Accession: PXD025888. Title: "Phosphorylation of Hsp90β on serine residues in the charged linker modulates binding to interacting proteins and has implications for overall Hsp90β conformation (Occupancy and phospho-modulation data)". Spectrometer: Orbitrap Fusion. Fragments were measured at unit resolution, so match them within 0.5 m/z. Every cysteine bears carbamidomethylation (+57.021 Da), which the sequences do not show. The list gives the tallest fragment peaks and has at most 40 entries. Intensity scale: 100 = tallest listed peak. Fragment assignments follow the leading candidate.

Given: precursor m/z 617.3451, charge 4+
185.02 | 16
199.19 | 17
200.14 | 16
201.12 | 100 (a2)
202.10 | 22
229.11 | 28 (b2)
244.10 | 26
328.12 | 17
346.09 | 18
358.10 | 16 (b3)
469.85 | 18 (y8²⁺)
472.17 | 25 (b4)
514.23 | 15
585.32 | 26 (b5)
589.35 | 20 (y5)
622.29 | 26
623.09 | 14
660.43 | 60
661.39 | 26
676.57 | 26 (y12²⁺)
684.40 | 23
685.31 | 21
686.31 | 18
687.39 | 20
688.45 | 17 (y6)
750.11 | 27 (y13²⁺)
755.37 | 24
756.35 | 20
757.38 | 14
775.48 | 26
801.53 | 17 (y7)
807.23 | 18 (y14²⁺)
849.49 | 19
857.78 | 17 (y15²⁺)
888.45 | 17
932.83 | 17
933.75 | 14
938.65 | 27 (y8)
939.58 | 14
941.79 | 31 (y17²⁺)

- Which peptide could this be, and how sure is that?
  1) DLENLPATNFSNLVHLVAHLLK(+8.01), almost certain

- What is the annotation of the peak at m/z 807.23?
  For m/z 807.23, the assignment is y14²⁺: the last 14 residues (NFSNLVHLVAHLLK), charge 2+.

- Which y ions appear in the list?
  y5, y6, y7, y8, y12, y13, y14, y15 and y17.